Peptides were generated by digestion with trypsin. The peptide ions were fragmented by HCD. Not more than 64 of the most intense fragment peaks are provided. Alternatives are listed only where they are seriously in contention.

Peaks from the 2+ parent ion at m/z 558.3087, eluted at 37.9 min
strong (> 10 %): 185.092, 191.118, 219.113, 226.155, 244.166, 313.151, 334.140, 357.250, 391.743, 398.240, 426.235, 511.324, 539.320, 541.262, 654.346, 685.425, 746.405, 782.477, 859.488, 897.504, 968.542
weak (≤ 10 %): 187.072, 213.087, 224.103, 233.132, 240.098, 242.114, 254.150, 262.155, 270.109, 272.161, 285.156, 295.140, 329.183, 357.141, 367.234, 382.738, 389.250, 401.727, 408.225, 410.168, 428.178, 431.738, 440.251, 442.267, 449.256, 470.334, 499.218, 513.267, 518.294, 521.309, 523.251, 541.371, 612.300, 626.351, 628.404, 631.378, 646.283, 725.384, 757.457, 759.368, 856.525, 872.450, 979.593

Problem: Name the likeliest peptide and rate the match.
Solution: FADPGSAIIPK
Probability correct: 0.99

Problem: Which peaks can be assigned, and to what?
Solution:
* 782.477 = y8
* 191.118 = a2
* 244.166 = y2
* 219.113 = b2
* 391.743 = y8^2+
* 426.235 = int PGSAI
* 539.320 = int PGSAII
* 334.140 = b3
* 897.504 = y9
* 685.425 = y7
* 313.151 = int PGSA
* 357.250 = y3
* 185.092 = int DP-28
* 226.155 = y2-18
* 968.542 = y10
* 242.114 = int PGS
* 628.404 = y6
* 329.183 = int GSAI
* 759.368 = b8
* 449.256 = y9^2+
* 541.371 = y5
* 646.283 = b7
* 213.087 = int DP
* 470.334 = y4
* 272.161 = int SAI
* 357.141 = int DPGS
* 224.103 = int PGS-18
* 872.450 = b9
* 382.738 = y8-18^2+
* 187.072 = int AD
* 270.109 = int DPG
* 440.251 = y9-18^2+
* 254.150 = int SAI-18

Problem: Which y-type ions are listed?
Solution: y2, y3, y4, y5, y6, y7, y8, y9 and y10.

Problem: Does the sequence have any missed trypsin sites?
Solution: None.

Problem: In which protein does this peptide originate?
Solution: Lysophospholipase L2, putative (CT2271, Q8KA96), residues 151 to 161.

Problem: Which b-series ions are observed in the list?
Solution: b2, b3, b7, b8 and b9.